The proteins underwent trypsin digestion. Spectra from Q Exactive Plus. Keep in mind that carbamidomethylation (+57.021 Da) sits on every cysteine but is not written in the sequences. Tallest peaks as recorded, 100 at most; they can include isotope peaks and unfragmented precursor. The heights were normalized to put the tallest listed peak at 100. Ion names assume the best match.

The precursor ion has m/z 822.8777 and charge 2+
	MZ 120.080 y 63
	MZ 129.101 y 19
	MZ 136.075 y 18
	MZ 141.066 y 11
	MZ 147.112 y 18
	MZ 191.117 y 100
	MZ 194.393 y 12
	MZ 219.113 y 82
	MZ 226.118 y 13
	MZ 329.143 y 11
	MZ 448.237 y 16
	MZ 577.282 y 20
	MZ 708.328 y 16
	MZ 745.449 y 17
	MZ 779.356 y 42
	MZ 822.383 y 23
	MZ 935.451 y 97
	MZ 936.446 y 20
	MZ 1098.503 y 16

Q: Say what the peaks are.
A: 147.112 (y1 +K), 448.237 (y4 +TAE), 577.282 (y5 +E), 708.328 (y6 +M), 779.356 (y7 +A), 935.451 (y9 +GV), 1098.503 (y10 +Y), 219.113 (b2 +AF), 129.101 (y1-H2O), 191.117 (a2), 329.143 (internal-VDN), 120.080 (imm. F), 136.075 (imm. Y), 936.446 (y9 isotope)

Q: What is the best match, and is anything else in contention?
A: AFVDNYGVAMETAEK (confidence 0.90)

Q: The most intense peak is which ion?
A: What appears at m/z 191.117 is a2, namely the first 2 residues (AF), charge 1+, minus CO.

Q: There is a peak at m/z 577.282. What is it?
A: m/z: 577.282 | Ion: y5 | Description: the last 5 residues (ETAEK), charge 1+

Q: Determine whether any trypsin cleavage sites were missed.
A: The peptide contains none.